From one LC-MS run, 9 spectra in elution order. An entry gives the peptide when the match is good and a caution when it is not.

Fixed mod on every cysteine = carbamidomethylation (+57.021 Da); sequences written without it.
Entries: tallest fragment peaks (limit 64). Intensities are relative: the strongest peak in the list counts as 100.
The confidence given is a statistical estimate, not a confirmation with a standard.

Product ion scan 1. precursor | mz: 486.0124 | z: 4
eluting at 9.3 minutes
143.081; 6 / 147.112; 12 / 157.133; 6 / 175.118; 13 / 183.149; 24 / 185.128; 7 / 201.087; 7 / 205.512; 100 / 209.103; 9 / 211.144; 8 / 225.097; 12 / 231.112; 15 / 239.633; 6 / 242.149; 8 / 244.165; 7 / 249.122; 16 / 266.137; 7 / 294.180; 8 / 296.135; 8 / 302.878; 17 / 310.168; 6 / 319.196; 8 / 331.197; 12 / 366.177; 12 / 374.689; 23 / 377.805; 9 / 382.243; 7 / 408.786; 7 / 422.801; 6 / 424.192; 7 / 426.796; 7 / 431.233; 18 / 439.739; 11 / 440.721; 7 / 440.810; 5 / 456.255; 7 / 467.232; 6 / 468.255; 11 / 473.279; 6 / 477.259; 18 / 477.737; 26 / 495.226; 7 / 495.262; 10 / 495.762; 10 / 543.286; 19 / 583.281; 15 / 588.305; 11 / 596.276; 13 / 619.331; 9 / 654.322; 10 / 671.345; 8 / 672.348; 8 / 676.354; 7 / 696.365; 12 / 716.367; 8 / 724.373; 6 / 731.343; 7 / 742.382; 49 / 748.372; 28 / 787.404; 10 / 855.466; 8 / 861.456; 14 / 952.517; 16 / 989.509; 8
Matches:
#1 (+26.02)-KGQHAAEIQPLAQSHATK (fair)
Ion assignments: 147.112 (y1) | 266.137 (b5-NH3^2+) | 296.135 (internal SHA) | 310.168 (b6^2+) | 319.196 (y3) | 366.177 (b7-NH3^2+) | 374.689 (b7^2+) | 424.192 (internal AQSH) | 431.233 (b8^2+) | 456.255 (y4) | 477.259 (b4) | 495.262 (b9^2+) | 495.762 (b9^2+ isotope) | 543.286 (y5) | 619.331 (b6) | 654.322 (y6-NH3) | 671.345 (y6) | 724.373 (y7-H2O) | 731.343 (b7-NH3) | 742.382 (y7) | 748.372 (b7) | 855.466 (y8) | 861.456 (b8) | 952.517 (y9) | 989.509 (b9)

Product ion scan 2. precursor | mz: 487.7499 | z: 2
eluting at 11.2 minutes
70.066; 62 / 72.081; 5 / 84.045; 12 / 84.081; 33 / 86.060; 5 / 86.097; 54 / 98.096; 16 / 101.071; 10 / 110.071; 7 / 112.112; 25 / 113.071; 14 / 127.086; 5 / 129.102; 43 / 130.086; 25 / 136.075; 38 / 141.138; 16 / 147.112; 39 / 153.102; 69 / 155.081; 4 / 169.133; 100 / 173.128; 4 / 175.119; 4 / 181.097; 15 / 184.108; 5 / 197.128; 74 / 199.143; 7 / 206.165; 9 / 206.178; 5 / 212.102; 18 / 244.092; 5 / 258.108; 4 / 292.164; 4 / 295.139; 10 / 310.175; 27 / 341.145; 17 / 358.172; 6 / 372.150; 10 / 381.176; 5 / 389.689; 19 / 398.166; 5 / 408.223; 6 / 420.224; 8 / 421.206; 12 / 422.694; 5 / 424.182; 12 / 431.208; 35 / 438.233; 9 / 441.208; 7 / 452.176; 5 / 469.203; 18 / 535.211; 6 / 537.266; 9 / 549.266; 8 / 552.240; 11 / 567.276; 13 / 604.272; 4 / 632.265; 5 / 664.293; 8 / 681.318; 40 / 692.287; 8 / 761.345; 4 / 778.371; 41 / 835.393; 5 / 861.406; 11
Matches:
#1 (+26.02)-LGPNEQYK (fair)
Ion assignments: 70.066 (imm(P)) | 84.045 (imm(E-H2O)) | 84.081 (imm(K-NH3)) | 86.097 (imm(L/I)) | 101.071 (imm(Q)) | 112.112 (a1) | 127.086 (internal GP-CO) | 129.102 (y1-H2O) | 130.086 (y1-NH3) | 136.075 (imm(Y)) | 147.112 (y1) | 155.081 (internal GP) | 169.133 (a2) | 184.108 (internal PN-CO) | 197.128 (b2) | 212.102 (internal PN) | 244.092 (internal NE) | 258.108 (internal EQ) | 292.164 (y2-H2O) | 310.175 (y2) | 341.145 (internal PNE) | 372.150 (internal NEQ) | 381.176 (y6-NH3^2+) | 389.689 (y6^2+) | 398.166 (internal GPNE) | 408.223 (b4) | 420.224 (y3-H2O) | 421.206 (y3-NH3) | 438.233 (y3) | 469.203 (internal PNEQ) | 535.211 (internal NEQY) | 537.266 (b5) | 549.266 (y4-H2O) | 567.276 (y4) | 632.265 (internal PNEQY) | 664.293 (y5-NH3) | 681.318 (y5) | 761.345 (y6-NH3) | 778.371 (y6) | 835.393 (y7)

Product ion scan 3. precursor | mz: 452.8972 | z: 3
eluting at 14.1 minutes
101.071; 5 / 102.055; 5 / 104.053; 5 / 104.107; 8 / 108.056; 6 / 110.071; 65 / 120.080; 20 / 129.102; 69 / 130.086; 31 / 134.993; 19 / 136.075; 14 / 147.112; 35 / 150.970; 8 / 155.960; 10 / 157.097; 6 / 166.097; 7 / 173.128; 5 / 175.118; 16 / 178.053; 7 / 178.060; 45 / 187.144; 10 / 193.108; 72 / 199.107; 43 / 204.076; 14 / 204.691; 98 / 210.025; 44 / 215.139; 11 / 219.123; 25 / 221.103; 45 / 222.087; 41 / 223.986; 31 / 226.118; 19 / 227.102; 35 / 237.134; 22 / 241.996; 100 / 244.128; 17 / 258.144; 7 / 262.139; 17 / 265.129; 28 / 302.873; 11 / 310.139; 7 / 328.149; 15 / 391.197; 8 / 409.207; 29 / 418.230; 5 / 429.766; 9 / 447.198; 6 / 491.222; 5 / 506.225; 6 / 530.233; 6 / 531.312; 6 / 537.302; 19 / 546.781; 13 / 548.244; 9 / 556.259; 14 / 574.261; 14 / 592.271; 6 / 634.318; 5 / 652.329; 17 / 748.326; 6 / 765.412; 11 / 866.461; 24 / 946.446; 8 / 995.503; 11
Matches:
#1 (+26.02)-THPETLDKFDK (good)
Precursor mass error: -1.7 ppm
Organism: Mus musculus
Ion assignments: 102.055 (imm(E)) | 110.071 (imm(H)) | 120.080 (imm(F)) | 129.102 (y1-H2O) | 130.086 (y1-NH3) | 147.112 (y1) | 237.134 (a2) | 244.128 (y2-H2O) | 262.139 (y2) | 265.129 (b2) | 310.139 (internal PET-H2O) | 328.149 (internal PET) | 391.197 (y3-H2O) | 409.207 (y3) | 491.222 (b4) | 506.225 (internal DKFD) | 537.302 (y4) | 546.781 (y9^2+) | 556.259 (internal PETLD) | 574.261 (b5-H2O) | 592.271 (b5) | 634.318 (y5-H2O) | 652.329 (y5) | 765.412 (y6) | 866.461 (y7) | 995.503 (y8)

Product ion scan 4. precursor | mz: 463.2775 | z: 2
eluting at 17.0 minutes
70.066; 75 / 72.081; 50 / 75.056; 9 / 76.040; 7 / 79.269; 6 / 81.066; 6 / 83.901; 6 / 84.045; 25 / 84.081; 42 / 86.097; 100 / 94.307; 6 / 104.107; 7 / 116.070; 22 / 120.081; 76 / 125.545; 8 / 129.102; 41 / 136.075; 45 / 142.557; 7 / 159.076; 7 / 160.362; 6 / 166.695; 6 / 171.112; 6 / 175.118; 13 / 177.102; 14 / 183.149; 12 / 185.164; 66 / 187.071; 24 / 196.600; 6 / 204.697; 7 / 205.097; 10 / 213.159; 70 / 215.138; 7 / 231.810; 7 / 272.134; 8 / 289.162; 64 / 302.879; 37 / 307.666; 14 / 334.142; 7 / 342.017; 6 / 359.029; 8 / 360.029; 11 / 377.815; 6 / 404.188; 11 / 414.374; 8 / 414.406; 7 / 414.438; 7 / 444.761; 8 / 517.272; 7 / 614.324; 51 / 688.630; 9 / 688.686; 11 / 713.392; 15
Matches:
#1 IVVPLN(+0.98)NR (firm)
Precursor mass error: +1.3 ppm
Organism: Mus musculus
Ion assignments: 70.066 (imm(P)) | 72.081 (imm(V)) | 86.097 (imm(L/I)) | 175.118 (y1) | 185.164 (a2) | 213.159 (b2) | 272.134 (y2-NH3) | 289.162 (y2) | 307.666 (y5^2+) | 404.188 (y3) | 517.272 (y4) | 614.324 (y5) | 713.392 (y6)

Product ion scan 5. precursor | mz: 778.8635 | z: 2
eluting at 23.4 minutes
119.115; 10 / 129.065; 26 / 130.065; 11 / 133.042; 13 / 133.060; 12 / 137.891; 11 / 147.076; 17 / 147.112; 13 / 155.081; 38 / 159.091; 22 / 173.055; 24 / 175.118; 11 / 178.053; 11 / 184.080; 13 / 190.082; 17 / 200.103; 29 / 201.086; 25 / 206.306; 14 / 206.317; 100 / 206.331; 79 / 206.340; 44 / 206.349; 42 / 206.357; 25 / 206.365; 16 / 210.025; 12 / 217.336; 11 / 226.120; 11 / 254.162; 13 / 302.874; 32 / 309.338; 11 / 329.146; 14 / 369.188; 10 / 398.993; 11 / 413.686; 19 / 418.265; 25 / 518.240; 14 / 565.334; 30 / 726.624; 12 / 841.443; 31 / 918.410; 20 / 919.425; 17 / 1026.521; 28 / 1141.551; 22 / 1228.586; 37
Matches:
#1 AGAESDGQFQ(+0.98)FTGIK (good)
Precursor mass error: -1.9 ppm
Organism: Mus musculus
Ion assignments: 129.065 (b2) | 147.112 (y1) | 200.103 (b3) | 329.146 (b4) | 418.265 (y4) | 565.334 (y5) | 841.443 (y7) | 1026.521 (y9) | 1141.551 (y10) | 1228.586 (y11)

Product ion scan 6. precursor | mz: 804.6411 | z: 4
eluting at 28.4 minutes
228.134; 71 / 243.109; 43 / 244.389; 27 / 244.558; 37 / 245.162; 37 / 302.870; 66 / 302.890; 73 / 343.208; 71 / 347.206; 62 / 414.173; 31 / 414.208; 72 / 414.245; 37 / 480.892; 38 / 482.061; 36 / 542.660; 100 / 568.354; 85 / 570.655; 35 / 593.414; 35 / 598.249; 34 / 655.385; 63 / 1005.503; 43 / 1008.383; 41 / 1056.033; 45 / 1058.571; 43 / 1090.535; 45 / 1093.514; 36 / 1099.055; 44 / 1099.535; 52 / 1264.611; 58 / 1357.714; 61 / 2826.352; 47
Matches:
#1 GIGFGQGAGCLSTDTGEHLGLQ(+0.98)FQQSPKPAR (fair)
Ion assignments: 228.134 (b3) | 243.109 (internal GQG) | 343.208 (y3) | 414.208 (b5-H2O) | 568.354 (y5) | 655.385 (y6) | 1005.503 (y18^2+) | 1056.033 (y19^2+) | 1058.571 (y9) | 1090.535 (y20-H2O^2+) | 1099.535 (y20^2+) | 1264.611 (y23^2+) | 1357.714 (y12)

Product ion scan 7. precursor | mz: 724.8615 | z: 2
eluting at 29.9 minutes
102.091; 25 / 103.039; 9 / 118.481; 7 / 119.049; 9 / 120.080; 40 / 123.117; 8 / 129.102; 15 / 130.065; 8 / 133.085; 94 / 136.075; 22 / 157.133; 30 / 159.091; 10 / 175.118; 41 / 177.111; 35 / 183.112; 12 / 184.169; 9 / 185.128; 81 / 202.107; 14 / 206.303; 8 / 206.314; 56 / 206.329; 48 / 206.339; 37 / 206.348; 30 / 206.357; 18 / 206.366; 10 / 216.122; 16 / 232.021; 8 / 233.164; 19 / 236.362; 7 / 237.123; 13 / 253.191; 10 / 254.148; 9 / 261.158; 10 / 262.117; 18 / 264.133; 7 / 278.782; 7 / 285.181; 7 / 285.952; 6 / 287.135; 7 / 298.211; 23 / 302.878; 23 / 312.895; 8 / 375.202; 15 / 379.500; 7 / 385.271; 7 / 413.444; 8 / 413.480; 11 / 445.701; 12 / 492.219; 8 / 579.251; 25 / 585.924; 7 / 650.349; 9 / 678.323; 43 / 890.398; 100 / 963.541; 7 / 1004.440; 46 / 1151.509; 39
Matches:
#1 LALFNPDVSW(+15.99)DR (fair)
Ion assignments: 120.080 (imm(F)) | 157.133 (a2) | 159.091 (imm(W)) | 175.118 (y1) | 185.128 (b2) | 233.164 (internal LF-CO) | 261.158 (internal LF) | 262.117 (internal FN) | 298.211 (b3) | 375.202 (internal LFN) | 445.701 (y7^2+) | 492.219 (y3) | 579.251 (y4) | 678.323 (y5) | 890.398 (y7) | 1004.440 (y8) | 1151.509 (y9)

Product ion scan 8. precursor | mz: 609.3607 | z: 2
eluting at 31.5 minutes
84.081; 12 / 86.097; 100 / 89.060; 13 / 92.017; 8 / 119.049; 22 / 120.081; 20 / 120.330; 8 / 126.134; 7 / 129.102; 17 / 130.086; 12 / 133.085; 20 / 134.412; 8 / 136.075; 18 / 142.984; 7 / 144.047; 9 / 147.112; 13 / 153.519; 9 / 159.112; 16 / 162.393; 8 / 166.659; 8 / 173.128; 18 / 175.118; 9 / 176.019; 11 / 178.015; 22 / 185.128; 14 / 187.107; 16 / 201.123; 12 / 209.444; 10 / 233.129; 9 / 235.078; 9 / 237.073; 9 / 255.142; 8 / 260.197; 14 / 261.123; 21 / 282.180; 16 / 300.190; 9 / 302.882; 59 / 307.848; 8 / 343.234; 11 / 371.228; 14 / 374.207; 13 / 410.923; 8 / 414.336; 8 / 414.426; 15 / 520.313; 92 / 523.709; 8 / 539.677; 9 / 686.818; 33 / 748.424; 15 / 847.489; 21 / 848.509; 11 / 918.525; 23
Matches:
#1 VSLAVLN(+0.98)PYIK (firm)
Precursor mass error: +0.1 ppm
Organism: Mus musculus
Ion assignments: 84.081 (imm(K-NH3)) | 86.097 (imm(L/I)) | 129.102 (y1-H2O) | 130.086 (y1-NH3) | 136.075 (imm(Y)) | 147.112 (y1) | 159.112 (a2) | 173.128 (internal SL-CO) | 185.128 (internal LA) | 187.107 (b2) | 201.123 (internal SL) | 233.129 (internal PY-CO) | 260.197 (y2) | 261.123 (internal PY) | 282.180 (b3-H2O) | 300.190 (b3) | 343.234 (a4) | 371.228 (b4) | 374.207 (internal PYI) | 520.313 (y4) | 748.424 (y6) | 847.489 (y7) | 918.525 (y8)

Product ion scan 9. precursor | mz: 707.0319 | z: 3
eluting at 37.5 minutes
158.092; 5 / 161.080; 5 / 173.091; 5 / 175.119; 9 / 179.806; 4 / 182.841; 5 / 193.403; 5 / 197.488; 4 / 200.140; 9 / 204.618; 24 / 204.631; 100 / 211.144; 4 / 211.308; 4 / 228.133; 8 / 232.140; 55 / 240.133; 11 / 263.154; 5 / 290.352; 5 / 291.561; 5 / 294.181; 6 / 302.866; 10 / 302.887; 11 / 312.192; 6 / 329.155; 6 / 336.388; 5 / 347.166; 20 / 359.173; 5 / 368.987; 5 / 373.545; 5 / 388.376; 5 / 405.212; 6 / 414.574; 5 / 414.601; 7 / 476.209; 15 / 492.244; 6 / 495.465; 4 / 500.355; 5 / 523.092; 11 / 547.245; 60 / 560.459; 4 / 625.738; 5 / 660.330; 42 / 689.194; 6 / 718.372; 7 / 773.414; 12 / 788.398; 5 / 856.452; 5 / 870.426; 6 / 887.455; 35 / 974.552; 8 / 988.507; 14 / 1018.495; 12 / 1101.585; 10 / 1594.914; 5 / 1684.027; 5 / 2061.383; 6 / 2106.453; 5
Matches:
#1 EKFSPLTANLMNLLAEN(+0.98)GR (firm)
Precursor mass error: -1.9 ppm
Organism: Mus musculus
Ion assignments: 158.092 (y1-NH3) | 173.091 (internal TA) | 175.119 (y1) | 200.140 (internal NL-CO) | 211.144 (internal PL) | 228.133 (internal NL) | 232.140 (y2) | 240.133 (b2-H2O) | 294.181 (internal PLT-H2O) | 312.192 (internal PLT) | 329.155 (y3-H2O) | 347.166 (y3) | 359.173 (internal NLM) | 405.212 (b3) | 476.209 (y4) | 492.244 (b4) | 547.245 (y5) | 660.330 (y6) | 773.414 (y7) | 856.452 (b8-H2O) | 870.426 (y8-NH3) | 887.455 (y8) | 988.507 (b9) | 1018.495 (y9) | 1101.585 (b10)

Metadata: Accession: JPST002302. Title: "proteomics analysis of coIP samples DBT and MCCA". The biological material was derived from Mus musculus. Experimental condition: genotype: wild type; treatment: IgG control pull-down. The enzyme used for digestion was trypsin. The instrument in this experiment was Q Exactive; ions were fragmented by HCD.